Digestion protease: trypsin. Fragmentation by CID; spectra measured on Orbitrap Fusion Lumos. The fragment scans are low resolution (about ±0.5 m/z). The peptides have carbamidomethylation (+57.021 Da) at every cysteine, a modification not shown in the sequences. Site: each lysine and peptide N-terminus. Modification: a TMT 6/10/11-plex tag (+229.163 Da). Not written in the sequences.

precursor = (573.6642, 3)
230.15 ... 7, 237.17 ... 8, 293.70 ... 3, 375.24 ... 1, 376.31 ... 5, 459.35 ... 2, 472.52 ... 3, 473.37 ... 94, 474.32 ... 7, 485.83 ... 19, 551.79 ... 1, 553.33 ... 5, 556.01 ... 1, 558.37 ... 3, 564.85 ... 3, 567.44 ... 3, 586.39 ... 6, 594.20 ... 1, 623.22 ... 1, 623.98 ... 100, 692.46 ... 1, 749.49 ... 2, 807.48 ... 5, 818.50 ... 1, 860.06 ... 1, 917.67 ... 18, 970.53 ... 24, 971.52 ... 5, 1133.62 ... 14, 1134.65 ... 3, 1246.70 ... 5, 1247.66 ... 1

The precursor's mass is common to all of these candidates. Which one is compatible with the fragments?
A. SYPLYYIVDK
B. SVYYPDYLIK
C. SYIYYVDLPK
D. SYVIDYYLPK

The answer is D. Compare the matched b and y ions: 1 for A, 1 for B, 7 for C and 12 for D.

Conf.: near certain, 99%
Annotated peaks: 376.31 (y1 +K), 473.37 (y2 +P), 237.17 (y2++), 586.39 (y3 +L), 293.70 (y3++), 749.49 (y4 +Y), 692.46 (b4), 807.48 (b5 +D), 970.53 (b6 +Y), 485.83 (b6++), 1133.62 (b7 +Y), 567.44 (b7++), 1246.70 (b8 +L), 623.98 (b8++), 558.37 (b7-H2O++), 474.32 (y2 isotope), 971.52 (b6 isotope), 1134.65 (b7 isotope), 1247.66 (b8 isotope)